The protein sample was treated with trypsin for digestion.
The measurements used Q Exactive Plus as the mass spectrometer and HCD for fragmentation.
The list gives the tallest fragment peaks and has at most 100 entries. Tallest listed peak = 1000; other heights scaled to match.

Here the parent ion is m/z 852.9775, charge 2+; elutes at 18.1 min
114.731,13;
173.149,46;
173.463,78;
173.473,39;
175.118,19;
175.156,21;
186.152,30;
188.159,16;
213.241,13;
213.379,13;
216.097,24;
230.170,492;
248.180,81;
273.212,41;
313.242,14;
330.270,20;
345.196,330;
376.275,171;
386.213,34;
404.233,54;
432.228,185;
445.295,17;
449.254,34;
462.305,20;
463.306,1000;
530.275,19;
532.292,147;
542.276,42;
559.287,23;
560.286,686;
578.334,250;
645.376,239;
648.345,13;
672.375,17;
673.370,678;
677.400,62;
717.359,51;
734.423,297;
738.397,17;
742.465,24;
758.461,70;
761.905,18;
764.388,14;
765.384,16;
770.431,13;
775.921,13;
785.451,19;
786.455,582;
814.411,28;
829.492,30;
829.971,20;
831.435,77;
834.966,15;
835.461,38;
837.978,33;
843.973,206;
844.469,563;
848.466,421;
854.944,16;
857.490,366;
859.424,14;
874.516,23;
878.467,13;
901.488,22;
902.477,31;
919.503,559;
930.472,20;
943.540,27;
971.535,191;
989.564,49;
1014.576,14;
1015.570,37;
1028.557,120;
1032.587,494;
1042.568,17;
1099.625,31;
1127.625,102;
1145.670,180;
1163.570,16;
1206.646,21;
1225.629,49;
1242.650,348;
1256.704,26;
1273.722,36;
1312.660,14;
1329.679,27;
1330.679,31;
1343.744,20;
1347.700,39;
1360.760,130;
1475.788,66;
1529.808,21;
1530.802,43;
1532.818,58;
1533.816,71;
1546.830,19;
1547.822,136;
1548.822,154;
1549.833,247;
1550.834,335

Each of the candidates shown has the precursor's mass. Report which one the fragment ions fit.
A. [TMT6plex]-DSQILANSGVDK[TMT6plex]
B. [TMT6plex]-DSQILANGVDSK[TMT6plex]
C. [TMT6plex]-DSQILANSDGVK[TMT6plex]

Option: B; peptide: [TMT6plex]-DSQILANGVDSK[TMT6plex]. Ion types: b and y; matched: 16 for A, 22 for B and 16 for C.

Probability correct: 99%
Fragment annotation: 216.097 is internal SQ; 230.170 is intact tag; 345.196 is b1; 376.275 is y1; 404.233 is a2; 432.228 is b2; 445.295 is y2-H2O; 463.306 is y2; 532.292 is a3; 542.276 is b3-H2O; 560.286 is b3; 578.334 is y3; 645.376 is a4; 672.375 is y11-NH3++; 673.370 is b4; 677.400 is y4; 734.423 is y5; 758.461 is a5; 786.455 is b5; 829.492 is a6; 831.435 is y6-NH3; 843.973 is p-H2O++; 844.469 is p-NH3++; 848.466 is y6; 857.490 is b6; 901.488 is y7-H2O; 902.477 is y7-NH3; 919.503 is y7; 943.540 is a7; 971.535 is b7; 1014.576 is y8-H2O; 1028.557 is b8; 1032.587 is y8; 1099.625 is a9; 1127.625 is b9; 1145.670 is y9; 1225.629 is b10-NH3; 1242.650 is b10; 1256.704 is y10-NH3; 1273.722 is y10; 1312.660 is b11-NH3; 1329.679 is b11; 1330.679 is b11 13C; 1343.744 is y11-NH3; 1360.760 is y11